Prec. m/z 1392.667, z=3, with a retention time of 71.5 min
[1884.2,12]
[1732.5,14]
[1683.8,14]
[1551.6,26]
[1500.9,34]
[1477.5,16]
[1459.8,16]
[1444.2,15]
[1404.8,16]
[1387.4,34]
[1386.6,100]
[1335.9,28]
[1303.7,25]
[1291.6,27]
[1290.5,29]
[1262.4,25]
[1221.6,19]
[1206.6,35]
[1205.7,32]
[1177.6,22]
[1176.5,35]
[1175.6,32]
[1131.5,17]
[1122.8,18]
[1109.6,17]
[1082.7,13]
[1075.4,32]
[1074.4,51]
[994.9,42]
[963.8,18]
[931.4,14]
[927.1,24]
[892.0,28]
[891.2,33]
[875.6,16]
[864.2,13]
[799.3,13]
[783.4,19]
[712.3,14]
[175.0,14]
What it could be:
1. VASGEAGGITQHIGAYHVETDNGM(ox)ITFLDTPGHAAFTSMR 0.60
Neutral mass: 4174.979 Da
Annotation:
[1884.2,12] [?]
[1732.5,14] [?]
[1683.8,14] [?]
[1551.6,26] [b_30(2+)]
[1500.9,34] [b_29(2+)]
[1477.5,16] [?]
[1459.8,16] [?]
[1444.2,15] [b_28(2+)]
[1404.8,16] [?]
[1387.4,34] [?]
[1386.6,100] [?]
[1335.9,28] [y_38(3+)]
[1303.7,25] [?]
[1291.6,27] [y_12+i]
[1290.5,29] [y_12]
[1262.4,25] [?]
[1221.6,19] [b_13]
[1206.6,35] [b_24(2+)]
[1205.7,32] [?]
[1177.6,22] [?]
[1176.5,35] [?]
[1175.6,32] [y_11]
[1131.5,17] [?]
[1122.8,18] [?]
[1109.6,17] [?]
[1082.7,13] [?]
[1075.4,32] [y_10+i]
[1074.4,51] [y_10]
[994.9,42] [?]
[963.8,18] [?]
[931.4,14] [?]
[927.1,24] [?]
[892.0,28] [?]
[891.2,33] [?]
[875.6,16] [?]
[864.2,13] [?]
[799.3,13] [?]
[783.4,19] [y_7]
[712.3,14] [y_6]
[175.0,14] [y_1]

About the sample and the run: The sample was digested using trypsin. The measurements used Orbitrap Fusion as the mass spectrometer and HCD for fragmentation. Fragment masses are of low resolution, good to about 0.5 m/z.